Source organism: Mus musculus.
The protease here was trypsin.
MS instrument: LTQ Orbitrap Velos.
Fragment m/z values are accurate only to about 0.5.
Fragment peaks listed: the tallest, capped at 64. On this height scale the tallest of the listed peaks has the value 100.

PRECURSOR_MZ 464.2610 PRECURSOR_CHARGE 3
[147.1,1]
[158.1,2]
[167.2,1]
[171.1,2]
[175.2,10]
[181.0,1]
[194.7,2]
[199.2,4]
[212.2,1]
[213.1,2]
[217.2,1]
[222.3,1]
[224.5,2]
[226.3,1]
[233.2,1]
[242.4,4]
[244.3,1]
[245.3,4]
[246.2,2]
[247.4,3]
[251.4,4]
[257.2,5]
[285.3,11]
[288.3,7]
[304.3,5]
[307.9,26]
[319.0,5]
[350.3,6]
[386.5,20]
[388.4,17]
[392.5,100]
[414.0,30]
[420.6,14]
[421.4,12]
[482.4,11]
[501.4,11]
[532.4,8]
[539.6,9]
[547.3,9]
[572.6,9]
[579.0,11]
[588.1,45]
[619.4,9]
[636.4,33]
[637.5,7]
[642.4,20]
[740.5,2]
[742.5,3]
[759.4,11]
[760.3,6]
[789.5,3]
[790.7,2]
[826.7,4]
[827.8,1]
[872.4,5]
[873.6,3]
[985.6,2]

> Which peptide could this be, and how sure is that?
ESPNHPDLLLKK
P(correct): 99%

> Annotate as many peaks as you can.
392.5 = y10^3+ | 588.1 = y10^2+ | 414.0 = y7^2+ | 307.9 = y5^2+ | 388.4 = y3 | 579.0 = y10-H2O^2+ | 482.4 = y8^2+ | 501.4 = y4 | 759.4 = b7-H2O | 539.6 = y9^2+ | 547.3 = b5-H2O | 257.2 = y2-H2O | 872.4 = b8-H2O | 199.2 = b2-H2O | 251.4 = y4^2+ | 826.7 = y7 | 827.8 = y7 isotope

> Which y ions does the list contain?
y3, y4, y5, y7, y8, y9 and y10.

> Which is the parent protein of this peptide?
Stabilizer of axonemal microtubules 4 (Saxo4, Q148A4), residues 186 to 197.